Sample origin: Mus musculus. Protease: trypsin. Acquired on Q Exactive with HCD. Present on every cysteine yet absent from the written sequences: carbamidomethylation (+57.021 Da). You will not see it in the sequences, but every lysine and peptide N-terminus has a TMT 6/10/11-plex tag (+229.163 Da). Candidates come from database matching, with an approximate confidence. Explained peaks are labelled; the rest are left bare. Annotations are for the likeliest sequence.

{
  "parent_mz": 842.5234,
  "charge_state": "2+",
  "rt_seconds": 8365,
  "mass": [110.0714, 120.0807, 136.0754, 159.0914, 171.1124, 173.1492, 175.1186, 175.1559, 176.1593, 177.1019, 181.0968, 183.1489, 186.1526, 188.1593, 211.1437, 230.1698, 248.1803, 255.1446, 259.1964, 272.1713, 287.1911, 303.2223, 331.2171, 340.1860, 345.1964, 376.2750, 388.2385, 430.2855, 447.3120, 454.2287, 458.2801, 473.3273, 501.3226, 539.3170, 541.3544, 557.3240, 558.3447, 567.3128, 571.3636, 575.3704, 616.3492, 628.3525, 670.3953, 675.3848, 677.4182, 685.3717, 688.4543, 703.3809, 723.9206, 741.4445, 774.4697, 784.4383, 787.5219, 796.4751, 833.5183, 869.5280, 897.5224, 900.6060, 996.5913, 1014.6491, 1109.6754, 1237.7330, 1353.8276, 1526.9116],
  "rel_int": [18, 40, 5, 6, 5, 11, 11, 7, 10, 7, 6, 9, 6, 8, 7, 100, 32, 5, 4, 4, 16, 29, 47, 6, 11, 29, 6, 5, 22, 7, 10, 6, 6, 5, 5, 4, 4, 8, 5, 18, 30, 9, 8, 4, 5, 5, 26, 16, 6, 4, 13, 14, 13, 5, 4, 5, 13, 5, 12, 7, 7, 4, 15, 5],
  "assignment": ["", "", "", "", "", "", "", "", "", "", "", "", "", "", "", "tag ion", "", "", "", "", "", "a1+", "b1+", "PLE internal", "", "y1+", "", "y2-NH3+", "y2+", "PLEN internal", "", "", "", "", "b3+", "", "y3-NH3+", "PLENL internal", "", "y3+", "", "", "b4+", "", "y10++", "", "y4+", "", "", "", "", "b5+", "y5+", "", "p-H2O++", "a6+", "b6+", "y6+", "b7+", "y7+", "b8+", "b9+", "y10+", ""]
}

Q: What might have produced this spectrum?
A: TPLENLVLQAK
Match confidence: very high
Other contenders: none in contention

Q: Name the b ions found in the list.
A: b1, b3, b4, b5, b6, b7, b8 and b9.

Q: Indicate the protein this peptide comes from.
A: ATP-dependent RNA helicase DHX30 (Dhx30, Q99PU8), residues 837 to 847.

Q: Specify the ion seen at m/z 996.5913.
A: m/z 996.5913 = b7+; the first 7 residues (TPLENLV), charge 1+.